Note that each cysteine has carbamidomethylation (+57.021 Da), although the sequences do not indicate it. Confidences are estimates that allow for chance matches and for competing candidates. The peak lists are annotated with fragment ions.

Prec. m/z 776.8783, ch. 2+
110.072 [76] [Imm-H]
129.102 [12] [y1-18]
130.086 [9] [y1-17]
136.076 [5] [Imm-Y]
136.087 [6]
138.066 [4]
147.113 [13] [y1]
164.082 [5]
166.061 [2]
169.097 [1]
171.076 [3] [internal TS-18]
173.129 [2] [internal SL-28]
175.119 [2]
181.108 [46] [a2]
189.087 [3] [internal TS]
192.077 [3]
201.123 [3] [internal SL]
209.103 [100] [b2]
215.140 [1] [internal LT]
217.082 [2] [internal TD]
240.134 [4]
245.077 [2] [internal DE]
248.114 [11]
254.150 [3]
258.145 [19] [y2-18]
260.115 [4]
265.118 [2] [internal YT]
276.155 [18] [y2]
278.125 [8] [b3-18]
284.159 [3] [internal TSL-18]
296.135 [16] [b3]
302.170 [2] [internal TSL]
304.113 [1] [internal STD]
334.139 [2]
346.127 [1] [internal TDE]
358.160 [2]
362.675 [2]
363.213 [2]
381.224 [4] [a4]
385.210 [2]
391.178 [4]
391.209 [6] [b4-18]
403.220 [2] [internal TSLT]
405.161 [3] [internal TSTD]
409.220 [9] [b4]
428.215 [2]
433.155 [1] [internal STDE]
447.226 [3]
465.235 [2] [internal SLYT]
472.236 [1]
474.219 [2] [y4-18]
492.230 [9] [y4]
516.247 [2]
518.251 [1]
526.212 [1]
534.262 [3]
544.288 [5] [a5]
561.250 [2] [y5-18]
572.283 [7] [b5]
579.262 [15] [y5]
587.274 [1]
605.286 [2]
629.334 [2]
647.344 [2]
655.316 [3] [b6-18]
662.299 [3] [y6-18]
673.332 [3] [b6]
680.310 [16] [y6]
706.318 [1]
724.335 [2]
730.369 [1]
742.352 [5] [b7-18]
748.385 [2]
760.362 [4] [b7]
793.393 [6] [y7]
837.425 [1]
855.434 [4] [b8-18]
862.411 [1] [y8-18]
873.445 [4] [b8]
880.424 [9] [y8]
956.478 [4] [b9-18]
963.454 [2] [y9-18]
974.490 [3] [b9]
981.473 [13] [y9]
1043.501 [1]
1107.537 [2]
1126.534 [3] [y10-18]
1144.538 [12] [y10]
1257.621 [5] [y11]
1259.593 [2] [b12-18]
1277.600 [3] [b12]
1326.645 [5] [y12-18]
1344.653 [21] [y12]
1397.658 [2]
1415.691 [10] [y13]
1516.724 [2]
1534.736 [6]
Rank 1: HASLYTSLTSTDEK (99%)
Mods: none; Elemental formula: C66H105N17O26; Precursor error: +0.2 ppm; Bonds covered: 12 of 13; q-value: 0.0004; Measured neutral mass: 1551.742 Da; Residues whose order the peaks leave open: T11-D12

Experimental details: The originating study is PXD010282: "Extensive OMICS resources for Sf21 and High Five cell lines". The study's record names Spodoptera frugiperda and Trichoplusia ni. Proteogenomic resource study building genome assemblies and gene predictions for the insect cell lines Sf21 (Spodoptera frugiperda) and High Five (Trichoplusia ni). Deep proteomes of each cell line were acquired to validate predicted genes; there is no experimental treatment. Recorded for this sample: strain: Sf21; material: cells; extract: tryptic peptides, high pH reversed-phase prefractionated; method: MaxQuant Andromeda peak list, HCD FTMS. Protease: trypsin. Note that fragments of known charge are reported as if singly charged.